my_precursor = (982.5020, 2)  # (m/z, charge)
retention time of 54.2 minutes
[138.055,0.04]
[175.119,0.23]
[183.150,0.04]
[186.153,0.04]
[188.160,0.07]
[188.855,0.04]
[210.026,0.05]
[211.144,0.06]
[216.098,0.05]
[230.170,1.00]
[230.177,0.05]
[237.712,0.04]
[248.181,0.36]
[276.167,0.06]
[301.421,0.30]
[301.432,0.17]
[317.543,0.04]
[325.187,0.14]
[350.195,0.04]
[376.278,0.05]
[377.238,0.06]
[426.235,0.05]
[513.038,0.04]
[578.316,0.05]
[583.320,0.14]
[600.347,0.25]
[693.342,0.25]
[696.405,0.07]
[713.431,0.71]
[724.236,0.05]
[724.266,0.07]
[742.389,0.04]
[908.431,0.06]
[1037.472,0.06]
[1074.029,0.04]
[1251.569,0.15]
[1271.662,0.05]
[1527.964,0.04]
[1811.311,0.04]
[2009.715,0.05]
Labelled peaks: 175.119 y1, 183.150 IP-CO internal, 211.144 IP internal, 216.098 TN internal, 230.170 cleaved tag, 276.167 y2, 325.187 PLN internal, 377.238 b1, 426.235 PLNT internal, 578.316 b3, 583.320 y5-NH3, 600.347 y5, 693.342 b4, 696.405 y6-NH3, 713.431 y6, 908.431 b6, 1037.472 b7, 1251.569 b9, 1271.662 y11
ID: [+229.1629]-FNSDTNEVDIPLNTR [firm]
Modifications: a TMT 6/10/11-plex tag on the N-terminus
Calculated mass: 1962.9850 Da
Share of listed intensity explained: 68%
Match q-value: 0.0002
Source protein: Bone morphogenetic protein receptor type-1A (Bmpr1a, P36895)
Protein's organism: Mus musculus
Measured neutral mass: 1962.989 Da
Stretches of unproven order: N2-S3, T5-N6, V8-D9, P11-N13

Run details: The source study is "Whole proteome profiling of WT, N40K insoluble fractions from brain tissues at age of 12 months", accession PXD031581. The sample was sourced from Mus musculus. Hippocampus extracted with RIPA; insoluble pellet in 8 M urea/2% SDS, in-gel digestion, TMT labeling, basic pH RP-HPLC into 80 fractions, 2.5 h C18 nanoLC gradient, Q Exactive HF data-dependent MS/MS. Sample conditions: run type: fraction series; material: hippocampus; time: 12 months of age; extract: RIPA-insoluble fraction (8 M urea, 2% SDS); tmt mix: wild type and N40K transgenic; fraction: 36. Peptides were produced with trypsin as the protease. How were the spectra acquired? On Q Exactive HF, using HCD.